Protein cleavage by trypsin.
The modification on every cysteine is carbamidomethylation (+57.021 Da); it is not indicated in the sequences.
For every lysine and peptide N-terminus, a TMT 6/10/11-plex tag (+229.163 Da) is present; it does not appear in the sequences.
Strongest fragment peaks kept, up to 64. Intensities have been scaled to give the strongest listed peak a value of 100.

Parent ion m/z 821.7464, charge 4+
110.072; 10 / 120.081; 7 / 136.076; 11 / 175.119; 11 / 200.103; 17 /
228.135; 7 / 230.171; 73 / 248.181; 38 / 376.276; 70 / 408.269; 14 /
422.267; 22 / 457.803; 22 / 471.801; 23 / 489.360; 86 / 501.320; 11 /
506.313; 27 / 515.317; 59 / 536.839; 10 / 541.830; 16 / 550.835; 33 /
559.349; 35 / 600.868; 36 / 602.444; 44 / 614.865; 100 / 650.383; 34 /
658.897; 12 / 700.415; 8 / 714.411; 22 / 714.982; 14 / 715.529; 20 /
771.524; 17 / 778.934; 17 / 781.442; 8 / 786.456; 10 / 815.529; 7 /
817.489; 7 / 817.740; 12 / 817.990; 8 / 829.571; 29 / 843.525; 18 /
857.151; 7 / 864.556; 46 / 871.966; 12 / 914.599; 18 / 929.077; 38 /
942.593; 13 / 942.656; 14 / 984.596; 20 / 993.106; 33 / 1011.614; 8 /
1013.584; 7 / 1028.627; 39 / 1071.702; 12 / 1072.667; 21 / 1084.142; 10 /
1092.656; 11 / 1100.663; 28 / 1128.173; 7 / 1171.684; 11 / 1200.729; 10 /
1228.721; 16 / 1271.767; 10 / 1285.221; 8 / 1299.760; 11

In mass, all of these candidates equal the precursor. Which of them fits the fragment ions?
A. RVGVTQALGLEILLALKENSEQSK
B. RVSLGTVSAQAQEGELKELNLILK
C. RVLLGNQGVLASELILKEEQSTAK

B (RVSLGTVSAQAQEGELKELNLILK).

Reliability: 0.99
Identified fragments:
mz,ion
376.276,y1
489.360,y2
602.444,y3
715.529,y4
829.571,y5
942.656,y6
1071.702,y7
714.982,y8^2
771.524,y9^2
864.556,y11^2
929.077,y12^2
993.106,y13^2
1028.627,y14^2
1092.656,y15^2
1128.173,y16^2
1171.684,y17^2
843.525,b6
422.267,b6^2
942.593,b7
471.801,b7^2
515.317,b8^2
1100.663,b9
550.835,b9^2
1228.721,b10
614.865,b10^2
1299.760,b11
650.383,b11^2
714.411,b12^2
778.934,b13^2
871.966,b15^2
781.442,b18^3
1285.221,b20^2
857.151,b20^3
984.596,y13-17^2
1084.142,y15-17^2
1011.614,b8-18
506.313,b8-18^2
541.830,b9-18^2
815.529,a6
914.599,a7
1072.667,a9
1200.729,a10
1271.767,a11
817.489,precursor-17^4
200.103,int(AQ)
228.135,int(LN)
230.171,tag ion
817.740,precursor-17^4 isotope
817.990,precursor-17^4 2nd isotope